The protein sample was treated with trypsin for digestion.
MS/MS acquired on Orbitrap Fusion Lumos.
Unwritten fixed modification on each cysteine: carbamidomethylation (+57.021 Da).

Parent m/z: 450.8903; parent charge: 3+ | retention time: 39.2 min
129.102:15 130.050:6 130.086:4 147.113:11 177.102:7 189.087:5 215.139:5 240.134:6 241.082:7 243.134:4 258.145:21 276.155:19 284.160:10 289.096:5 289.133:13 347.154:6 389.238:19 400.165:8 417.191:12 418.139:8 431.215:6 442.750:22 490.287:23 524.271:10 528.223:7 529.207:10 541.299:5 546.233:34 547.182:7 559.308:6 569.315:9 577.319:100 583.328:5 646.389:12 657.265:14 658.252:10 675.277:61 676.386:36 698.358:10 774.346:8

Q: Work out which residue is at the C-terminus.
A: Lysine, symbol K.

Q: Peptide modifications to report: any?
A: The answer is no.

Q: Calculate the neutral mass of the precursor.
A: Result 1349.649 Da; calc: (m/z − 1.00728) × 3.

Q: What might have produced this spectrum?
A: KCQEEVSTIEK
Reliability: 0.99
Not ruled out: none in contention

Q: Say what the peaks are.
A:
  129.102 y1-H2O+
  130.086 y1-NH3+
  147.113 y1+
  189.087 internal ST
  215.139 internal TI
  243.134 internal IE
  258.145 y2-H2O+
  276.155 y2+
  289.096 internal CQ
  289.133 b2+
  389.238 y3+
  400.165 b3-NH3+
  417.191 b3+
  418.139 internal CQE
  431.215 internal STIE
  490.287 y4+
  528.223 b4-H2O+
  529.207 b4-NH3+
  546.233 b4+
  547.182 internal CQEE
  559.308 y5-H2O+
  577.319 y5+
  657.265 b5-H2O+
  658.252 b5-NH3+
  675.277 b5+
  676.386 y6+
  774.346 b6+

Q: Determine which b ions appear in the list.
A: b2, b3, b4, b5 and b6.

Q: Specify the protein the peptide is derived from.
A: Structural maintenance of chromosomes protein 2 (SMC2, P38989), residues 770 to 780.

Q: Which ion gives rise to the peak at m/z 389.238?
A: The peak at m/z 389.238 is y3+: the last 3 residues (IEK), charge 1+.

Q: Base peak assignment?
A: The peak at m/z 577.319 is y5+: the last 5 residues (STIEK), charge 1+.